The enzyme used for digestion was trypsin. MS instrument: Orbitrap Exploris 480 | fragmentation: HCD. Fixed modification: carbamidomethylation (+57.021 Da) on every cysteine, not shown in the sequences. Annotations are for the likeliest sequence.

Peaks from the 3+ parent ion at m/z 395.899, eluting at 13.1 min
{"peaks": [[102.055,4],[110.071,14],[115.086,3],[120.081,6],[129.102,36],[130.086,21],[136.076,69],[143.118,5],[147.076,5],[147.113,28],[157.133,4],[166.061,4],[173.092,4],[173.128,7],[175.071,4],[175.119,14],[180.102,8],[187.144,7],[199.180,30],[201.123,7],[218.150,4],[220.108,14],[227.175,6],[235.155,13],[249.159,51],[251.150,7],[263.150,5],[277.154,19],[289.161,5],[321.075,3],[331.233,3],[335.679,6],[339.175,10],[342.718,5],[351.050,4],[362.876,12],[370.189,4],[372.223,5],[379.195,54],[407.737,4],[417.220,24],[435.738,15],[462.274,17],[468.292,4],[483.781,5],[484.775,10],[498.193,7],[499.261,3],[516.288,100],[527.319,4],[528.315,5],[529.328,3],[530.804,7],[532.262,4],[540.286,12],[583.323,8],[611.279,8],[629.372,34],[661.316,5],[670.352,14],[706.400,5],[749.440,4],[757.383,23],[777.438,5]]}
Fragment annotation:
m/z 147.11: y1+ +K
m/z 218.15: y2+ +A
m/z 372.22: y4+ +PG
m/z 462.27: y9++
m/z 530.80: y10++ +H
m/z 263.15: b2+ +(+26.02)-VH
m/z 407.74: b7++
m/z 484.78: b9++ +PG
m/z 129.10: y1-H2O+
m/z 130.09: y1-NH3+
m/z 201.12: y2-NH3+
m/z 235.16: a2+
m/z 110.07: imm(H)
Best match: (+26.02)-VHNLRPAPGAK (strong, 85%)
PTMs: an acetaldehyde adduct on the N-terminus
Backbone bonds with an ion: 5 of 10
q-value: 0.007
Protein's organism: Streptomyces albidoflavus
Observed mass: 1184.675 Da